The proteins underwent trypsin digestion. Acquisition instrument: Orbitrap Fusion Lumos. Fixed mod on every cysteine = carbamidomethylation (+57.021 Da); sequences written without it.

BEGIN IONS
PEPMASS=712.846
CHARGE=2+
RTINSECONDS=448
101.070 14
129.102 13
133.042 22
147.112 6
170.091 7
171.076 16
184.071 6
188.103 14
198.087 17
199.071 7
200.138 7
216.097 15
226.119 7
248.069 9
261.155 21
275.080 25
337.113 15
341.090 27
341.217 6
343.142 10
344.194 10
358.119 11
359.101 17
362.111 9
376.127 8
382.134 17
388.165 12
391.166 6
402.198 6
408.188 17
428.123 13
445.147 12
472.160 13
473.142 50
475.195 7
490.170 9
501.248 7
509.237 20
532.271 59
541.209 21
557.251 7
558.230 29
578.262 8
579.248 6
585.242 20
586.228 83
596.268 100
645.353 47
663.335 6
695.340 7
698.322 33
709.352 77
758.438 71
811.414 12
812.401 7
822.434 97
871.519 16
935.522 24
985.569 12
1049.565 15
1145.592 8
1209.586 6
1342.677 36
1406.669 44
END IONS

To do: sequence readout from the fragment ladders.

Precursor neutral mass is 1423.677 Da (m/z 712.846, charge state 2+).

y series from the C-terminal end, starting value H2O + H+ (19.018):
y1 147.112: +128.094 = K
y2 261.155: +114.043 = N
y3 408.188: +147.033 = M(+15.99)
y4 509.237: +101.049 = T
y5 596.268: +87.031 = S
y6 709.352: +113.084 = L/I
y7 822.434: +113.082 = L/I
y8 935.522: +113.088 = L/I
y9 1049.565: +114.043 = N
y10 1209.586: +160.021 = C(+57.02)
From the last y ion to the whole peptide (MH+): 215.10 = a mass that would fit N + T, or Q + S

Here is the b series, read from the N-terminus and starting from a proton (1.007):
b2 216.097: +215.090 = a mass that would fit N + T, or Q + S
b3 376.127: +160.030 = C(+57.02)
b4 490.170: +114.043 = N

Result: [gap 215.090]CNLLLSTM(+15.99)NK, incomplete where a mass is shown. Each L may be isoleucine.

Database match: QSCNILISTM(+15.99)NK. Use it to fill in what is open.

Gap 215.090 -> QS (215.091)
Whole peptide: calculated 1423.680 Da, measured 1423.677.

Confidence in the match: 0.99
Peak annotations: 101.070 = a1, 129.102 = y1-H2O, 133.042 = Imm-C(cam), 147.112 = y1, 188.103 = a2, 198.087 = b2-H2O, 199.071 = b2-NH3, 216.097 = b2, 248.069 = SC internal, 261.155 = y2, 275.080 = CN internal, 341.217 = NIL internal, 344.194 = y3-CH4SO, 358.119 = b3-H2O, 359.101 = b3-NH3, 362.111 = SCN internal, 376.127 = b3, 388.165 = CNI internal, 391.166 = y3-NH3, 408.188 = y3, 472.160 = b4-H2O, 473.142 = b4-NH3, 475.195 = SCNI internal, 490.170 = b4, 501.248 = CNIL internal, 509.237 = y4, 532.271 = y5-CH4SO, 578.262 = y5-H2O, 579.248 = y5-NH3, 585.242 = b5-H2O, 586.228 = b5-NH3, 596.268 = y5, 645.353 = y6-CH4SO, 698.322 = b6-H2O, 709.352 = y6, 758.438 = y7-CH4SO, 811.414 = b7-H2O, 812.401 = b7-NH3, 822.434 = y7, 871.519 = y8-CH4SO, 935.522 = y8, 985.569 = y9-CH4SO, 1049.565 = y9, 1145.592 = y10-CH4SO, 1209.586 = y10